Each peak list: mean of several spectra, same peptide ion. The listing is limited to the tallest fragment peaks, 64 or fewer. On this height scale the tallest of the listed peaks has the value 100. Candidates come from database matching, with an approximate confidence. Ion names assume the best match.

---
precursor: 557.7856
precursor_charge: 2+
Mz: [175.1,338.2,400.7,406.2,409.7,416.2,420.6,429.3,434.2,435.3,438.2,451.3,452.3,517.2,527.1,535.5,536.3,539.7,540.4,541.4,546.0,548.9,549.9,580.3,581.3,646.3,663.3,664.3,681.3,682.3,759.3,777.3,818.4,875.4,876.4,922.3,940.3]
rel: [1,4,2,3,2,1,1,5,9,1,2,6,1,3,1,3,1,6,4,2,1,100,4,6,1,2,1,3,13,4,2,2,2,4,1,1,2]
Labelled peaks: 175.1 [y1 +R], 338.2 [y2 +Y], 451.3 [y3 +L], 580.3 [y4 +E], 681.3 [y5 +T], 875.4 [y7 +GH], 438.2 [y7 2+], 434.2 [b4], 777.3 [b7 +TEL], 940.3 [b8 +Y], 400.7 [y6-H2O 2+], 429.3 [y7-H2O 2+], 416.2 [b4-H2O], 517.2 [b5-H2O], 646.3 [b6-H2O], 406.2 [a4], 548.9 [parent-H2O 2+], 435.3 [b4 M+1], 452.3 [y3 M+1], 581.3 [y4 M+1], 682.3 [y5 M+1], 876.4 [y7 M+1]
Best hit: Q(-17.03)KGHTELYR
Est. probability: 0.99
Also possible: none
Monoisotopic mass: 1113.5567 Da | Matched intensity: 83% | Source protein: Nitrogen regulatory protein P-II 1 (glnB, P0A9Z1) | Location: 39-47 | Protein's organism: Escherichia coli

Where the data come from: Organism: Escherichia coli. MS/MS fragmentation: CID. Expect fragment mass errors of up to 0.5 m/z.